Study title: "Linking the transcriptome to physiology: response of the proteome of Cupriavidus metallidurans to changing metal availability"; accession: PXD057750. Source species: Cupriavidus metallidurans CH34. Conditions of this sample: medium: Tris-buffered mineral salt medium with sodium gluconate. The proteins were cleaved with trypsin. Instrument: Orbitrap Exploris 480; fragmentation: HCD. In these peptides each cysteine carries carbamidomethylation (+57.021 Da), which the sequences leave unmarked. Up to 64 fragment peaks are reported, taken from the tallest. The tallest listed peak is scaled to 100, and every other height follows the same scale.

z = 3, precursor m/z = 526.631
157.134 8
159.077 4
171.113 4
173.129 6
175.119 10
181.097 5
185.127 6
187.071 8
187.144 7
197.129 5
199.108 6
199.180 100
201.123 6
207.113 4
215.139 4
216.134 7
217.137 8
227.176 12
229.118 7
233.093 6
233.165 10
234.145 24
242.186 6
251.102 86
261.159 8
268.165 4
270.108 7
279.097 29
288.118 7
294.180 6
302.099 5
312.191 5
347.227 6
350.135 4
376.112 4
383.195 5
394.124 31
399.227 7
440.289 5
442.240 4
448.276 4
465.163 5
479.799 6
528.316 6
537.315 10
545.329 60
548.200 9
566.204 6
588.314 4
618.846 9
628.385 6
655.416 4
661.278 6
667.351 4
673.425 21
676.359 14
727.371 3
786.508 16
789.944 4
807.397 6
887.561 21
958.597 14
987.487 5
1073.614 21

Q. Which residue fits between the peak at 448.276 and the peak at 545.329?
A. Spacing 97.053 -> proline (P), residue mass 97.053.

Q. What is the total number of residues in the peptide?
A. It has 14 residues.

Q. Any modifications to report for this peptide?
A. Modifications to report: none.

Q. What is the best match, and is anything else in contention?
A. LIDYDATLKPTLSK
Confidence in the match: 99%

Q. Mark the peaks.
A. 159.077 [int DA-CO], 171.113 [int PT-CO], 173.129 [int LS-CO], 181.097 [int PT-H2O], 187.071 [int DA], 187.144 [int TL-CO], 197.129 [int TL-H2O], 199.108 [int PT], 199.180 [a2], 201.123 [int LS], 215.139 [int TL], 216.134 [y2-H2O], 227.176 [b2], 229.118 [int ID], 234.145 [y2], 242.186 [int LK], 251.102 [int DY-CO], 270.108 [int DAT-H2O], 279.097 [int DY], 288.118 [int DAT], 294.180 [int PTL-H2O], 312.191 [int PTL], 347.227 [y3], 350.135 [int YDA], 394.124 [int DYD], 399.227 [int PTLS], 440.289 [int TLKP], 448.276 [y4], 465.163 [int DYDA], 479.799 [y9++], 537.315 [y10++], 545.329 [y5], 618.846 [y11++], 655.416 [y6-H2O], 667.351 [y12-H2O++], 673.425 [y6], 676.359 [y12++], 786.508 [y7], 887.561 [y8], 958.597 [y9], 1073.614 [y10]

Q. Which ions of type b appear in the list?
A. b2.